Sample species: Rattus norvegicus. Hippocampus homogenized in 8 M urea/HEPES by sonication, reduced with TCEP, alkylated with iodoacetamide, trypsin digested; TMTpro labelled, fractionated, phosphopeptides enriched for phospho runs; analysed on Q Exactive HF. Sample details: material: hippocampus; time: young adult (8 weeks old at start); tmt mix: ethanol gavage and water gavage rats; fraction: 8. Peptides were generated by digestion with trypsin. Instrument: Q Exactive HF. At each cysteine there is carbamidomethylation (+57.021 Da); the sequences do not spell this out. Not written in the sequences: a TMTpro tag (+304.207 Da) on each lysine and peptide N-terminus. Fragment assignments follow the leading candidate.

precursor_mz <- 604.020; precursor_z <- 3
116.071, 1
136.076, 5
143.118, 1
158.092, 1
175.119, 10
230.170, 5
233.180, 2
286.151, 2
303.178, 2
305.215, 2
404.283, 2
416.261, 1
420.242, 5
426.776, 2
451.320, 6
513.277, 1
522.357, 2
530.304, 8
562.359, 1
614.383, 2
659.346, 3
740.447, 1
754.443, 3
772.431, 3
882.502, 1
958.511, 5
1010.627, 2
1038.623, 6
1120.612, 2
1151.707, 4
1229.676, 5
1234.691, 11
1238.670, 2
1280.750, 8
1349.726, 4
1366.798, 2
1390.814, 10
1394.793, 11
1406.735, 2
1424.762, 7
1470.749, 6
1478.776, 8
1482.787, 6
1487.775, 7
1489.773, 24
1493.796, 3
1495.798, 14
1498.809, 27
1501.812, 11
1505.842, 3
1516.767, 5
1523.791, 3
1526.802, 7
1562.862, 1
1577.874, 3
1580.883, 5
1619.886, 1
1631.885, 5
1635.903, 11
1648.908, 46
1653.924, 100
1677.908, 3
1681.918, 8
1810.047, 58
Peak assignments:
175.119 y1
303.178 y2
416.261 y3
530.304 y4
659.346 y5
772.431 y6
958.511 y7
1390.814 y8
420.242 b1
426.776 b2++
1038.623 b3
1151.707 b4
1280.750 b5
1394.793 b6
754.443 b7++
158.092 y1-NH3
286.151 y2-NH3
513.277 y4-NH3
1010.627 a3
1366.798 a6
1810.047 prec
305.215 tag ion
Likeliest peptide: DKWIENLQR
P(correct): 99%
Chemical formula: C69[13C]14H134N18[15N]4O22 | Calculated monoisotopic mass: 1809.0394 Da | Intensity explained: 29%